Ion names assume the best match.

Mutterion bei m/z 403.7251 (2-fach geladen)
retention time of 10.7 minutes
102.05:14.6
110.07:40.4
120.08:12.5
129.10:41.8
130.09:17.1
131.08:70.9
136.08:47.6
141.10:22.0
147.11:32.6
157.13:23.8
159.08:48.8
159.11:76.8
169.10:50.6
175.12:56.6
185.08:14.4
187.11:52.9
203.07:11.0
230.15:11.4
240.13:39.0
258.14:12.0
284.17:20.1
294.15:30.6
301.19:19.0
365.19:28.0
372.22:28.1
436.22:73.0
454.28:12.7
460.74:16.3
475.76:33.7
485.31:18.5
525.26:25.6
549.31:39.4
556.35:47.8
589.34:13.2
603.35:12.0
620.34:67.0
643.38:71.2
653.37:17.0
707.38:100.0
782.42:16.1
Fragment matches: y1-18 at 129.10; y1-17 at 130.09; internal-SA-28 at 131.08; y1 at 147.11; internal-SA at 159.08; a2 at 159.11; b2-18 at 169.10; b2 at 187.11; a3 at 230.15; b3-18 at 240.13; b3 at 258.14; y2 at 294.15; y3-64 at 301.19; y3 at 365.19; y4-64 at 372.22; y4 at 436.22; y5-64 at 485.31; y5 at 549.31; y6 at 620.34; y7-64 at 643.38; y7 at 707.38
Ranking:
- VSAIAAM[Oxidation]K, probability 98%
Modified residues: oxidation on M7
Elemental formula: C34H63N9O11S
Calculated monoisotopic mass: 805.4368 Da
Precursor mass error: -1.4 ppm
Bond coverage: 7 of 7
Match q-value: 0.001

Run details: The peptides result from digestion with trypsin. Instrument: Orbitrap Exploris 480 (fragmentation by HCD).